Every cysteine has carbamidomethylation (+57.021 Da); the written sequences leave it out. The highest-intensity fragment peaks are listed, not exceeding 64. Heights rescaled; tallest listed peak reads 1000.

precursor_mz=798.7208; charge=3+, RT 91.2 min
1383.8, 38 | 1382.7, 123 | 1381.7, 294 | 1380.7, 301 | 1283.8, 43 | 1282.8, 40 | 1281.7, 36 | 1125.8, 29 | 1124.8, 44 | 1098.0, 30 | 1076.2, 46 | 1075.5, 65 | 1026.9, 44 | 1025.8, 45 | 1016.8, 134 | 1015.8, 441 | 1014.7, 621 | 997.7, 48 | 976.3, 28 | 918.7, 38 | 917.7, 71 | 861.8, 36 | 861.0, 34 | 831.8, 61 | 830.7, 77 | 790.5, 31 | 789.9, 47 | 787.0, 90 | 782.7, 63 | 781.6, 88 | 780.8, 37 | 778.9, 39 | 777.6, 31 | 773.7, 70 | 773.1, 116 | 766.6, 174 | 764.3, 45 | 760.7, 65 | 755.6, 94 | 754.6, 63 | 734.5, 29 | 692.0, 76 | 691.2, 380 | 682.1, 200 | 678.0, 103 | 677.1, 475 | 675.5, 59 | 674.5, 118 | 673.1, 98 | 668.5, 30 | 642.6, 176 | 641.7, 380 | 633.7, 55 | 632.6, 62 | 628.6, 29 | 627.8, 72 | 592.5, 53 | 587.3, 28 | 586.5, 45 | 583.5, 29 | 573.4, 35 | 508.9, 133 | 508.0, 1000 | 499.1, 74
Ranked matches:
#1 VTTVAS[Phospho]HTSDSDVPSGVTEVVVK (30%)
#2 VTTVASHTS[Phospho]DSDVPSGVTEVVVK (25%)
#3 VTTVASHTSDS[Phospho]DVPSGVTEVVVK (15%)
#4 VTT[Phospho]VASHTSDSDVPSGVTEVVVK (15%)
The fragments leave the site open.
Protein's organism: Homo sapiens
Observed mass: 2393.141 Da
Identified fragments for the first candidate:
1383.8, 38 none | 1382.7, 123 none | 1381.7, 294 b13 iso1 | 1380.7, 301 b13 | 1283.8, 43 none | 1282.8, 40 b13-H3PO4 | 1281.7, 36 b12 | 1125.8, 29 none | 1124.8, 44 b22^2 | 1098.0, 30 none | 1076.2, 46 none | 1075.5, 65 none | 1026.9, 44 none | 1025.8, 45 none | 1016.8, 134 none | 1015.8, 441 y10 iso1 | 1014.7, 621 y10 | 997.7, 48 none | 976.3, 28 none | 918.7, 38 y9 iso1 | 917.7, 71 y9 | 861.8, 36 none | 861.0, 34 b17^2 | 831.8, 61 none | 830.7, 77 y8 | 790.5, 31 none | 789.9, 47 none | 787.0, 90 none | 782.7, 63 none | 781.6, 88 none | 780.8, 37 none | 778.9, 39 none | 777.6, 31 none | 773.7, 70 y7 | 773.1, 116 none | 766.6, 174 none | 764.3, 45 none | 760.7, 65 none | 755.6, 94 y7-H2O | 754.6, 63 none | 734.5, 29 none | 692.0, 76 none | 691.2, 380 b13^2 | 682.1, 200 b13-H2O^2 | 678.0, 103 none | 677.1, 475 none | 675.5, 59 y6 iso1 | 674.5, 118 y6 | 673.1, 98 none | 668.5, 30 none | 642.6, 176 none | 641.7, 380 b12^2 | 633.7, 55 none | 632.6, 62 none | 628.6, 29 none | 627.8, 72 none | 592.5, 53 b12-H3PO4^2 | 587.3, 28 none | 586.5, 45 none | 583.5, 29 none | 573.4, 35 none | 508.9, 133 none | 508.0, 1000 y10^2 | 499.1, 74 none

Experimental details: The sample is from Homo sapiens. Conditions of this sample: material: carotid atherosclerotic plaque tissue; clinical group: carotid atherosclerosis; method: SDS-PAGE in-gel tryptic digest, label-free LC-MS/MS; fraction: gel band 14. enzyme=trypsin. Ion dissociation was performed by CID. MS2 resolution: low (0.5 m/z tolerance).